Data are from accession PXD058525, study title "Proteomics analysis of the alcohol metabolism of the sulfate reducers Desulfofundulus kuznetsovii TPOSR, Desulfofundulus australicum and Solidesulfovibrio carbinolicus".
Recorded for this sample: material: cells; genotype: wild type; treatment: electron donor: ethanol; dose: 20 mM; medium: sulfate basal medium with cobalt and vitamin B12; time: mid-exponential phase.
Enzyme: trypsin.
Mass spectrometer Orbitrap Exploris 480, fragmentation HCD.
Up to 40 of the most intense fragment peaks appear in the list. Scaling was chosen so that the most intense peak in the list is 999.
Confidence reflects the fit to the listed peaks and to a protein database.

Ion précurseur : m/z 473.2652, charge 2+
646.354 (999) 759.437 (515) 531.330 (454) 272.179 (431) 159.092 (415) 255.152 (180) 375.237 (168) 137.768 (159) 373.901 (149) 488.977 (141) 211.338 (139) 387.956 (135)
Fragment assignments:
- y3, 375.237
- y5, 531.330
- y6, 646.354
- y7, 759.437
- a2, 272.179
- immonium W, 159.092
Ranked matches: {"WLDGVLSR": "99%"}
Modifications: none
Precursor error: +8.3 ppm
Bond coverage: 4 of 7
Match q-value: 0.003
Precursor neutral mass: 944.516 Da
Cleavage: one end was not made by the enzyme